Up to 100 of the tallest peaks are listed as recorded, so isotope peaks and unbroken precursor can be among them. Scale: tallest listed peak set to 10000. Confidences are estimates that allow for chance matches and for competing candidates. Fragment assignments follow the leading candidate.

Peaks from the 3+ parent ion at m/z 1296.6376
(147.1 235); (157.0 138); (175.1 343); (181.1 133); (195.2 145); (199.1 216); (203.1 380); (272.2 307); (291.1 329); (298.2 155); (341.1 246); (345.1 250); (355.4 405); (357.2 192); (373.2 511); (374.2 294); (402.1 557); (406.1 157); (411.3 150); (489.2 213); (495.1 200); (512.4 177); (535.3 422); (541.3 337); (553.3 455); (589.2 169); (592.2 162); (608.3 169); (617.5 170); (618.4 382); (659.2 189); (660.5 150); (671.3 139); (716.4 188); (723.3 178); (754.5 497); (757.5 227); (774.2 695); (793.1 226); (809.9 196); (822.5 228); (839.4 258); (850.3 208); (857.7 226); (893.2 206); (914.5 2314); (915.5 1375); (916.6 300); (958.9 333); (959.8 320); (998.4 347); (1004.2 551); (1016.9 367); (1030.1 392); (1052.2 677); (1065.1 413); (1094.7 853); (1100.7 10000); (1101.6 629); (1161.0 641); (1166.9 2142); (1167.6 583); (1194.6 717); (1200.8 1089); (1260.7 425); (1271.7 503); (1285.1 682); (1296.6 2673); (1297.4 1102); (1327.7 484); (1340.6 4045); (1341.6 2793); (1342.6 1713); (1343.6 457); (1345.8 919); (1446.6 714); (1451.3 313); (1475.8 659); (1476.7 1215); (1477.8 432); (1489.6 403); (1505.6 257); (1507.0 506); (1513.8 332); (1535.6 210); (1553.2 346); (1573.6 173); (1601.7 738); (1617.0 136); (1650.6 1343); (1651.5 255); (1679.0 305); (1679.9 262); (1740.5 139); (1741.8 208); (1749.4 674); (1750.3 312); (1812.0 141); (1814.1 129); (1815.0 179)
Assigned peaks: 1100.7: y32³⁺ | 1166.9: y34³⁺ | 1650.6: y32²⁺ | 1345.8: y26²⁺ | 1094.7: y32-H2O³⁺ | 1052.2: y20²⁺ | 1749.4: y34²⁺ | 373.2: b4-H2O | 1271.7: y12 | 618.4: y6 | 203.1: b2 | 998.4: b10 | 1553.2: y30²⁺ | 175.1: a2 | 291.1: y3 | 272.2: b3-H2O | 147.1: y1 | 1741.8: b34²⁺
Best hit: TTSTPTPPQSTVGSSEVQANGESVHHVTVVVRPDDGSK
Chance of being right: 0.98
Formula: C162H263N49O62 | Theoretical neutral mass: 3886.8933 Da | Precursor mass error: -0.6 ppm | Share of listed intensity explained: 33% | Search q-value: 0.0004 | Precursor neutral mass: 3886.891 Da

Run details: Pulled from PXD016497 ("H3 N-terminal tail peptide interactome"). In terms of species, the sample is from Xenopus laevis. The sample: material: egg extract; extract: biotinylated H3.3 N-terminal tail peptide pull-down, streptavidin beads. Digest: trypsin. Which instrument and fragmentation? Orbitrap Fusion and HCD. Fragment masses are of low resolution, good to about 0.5 m/z.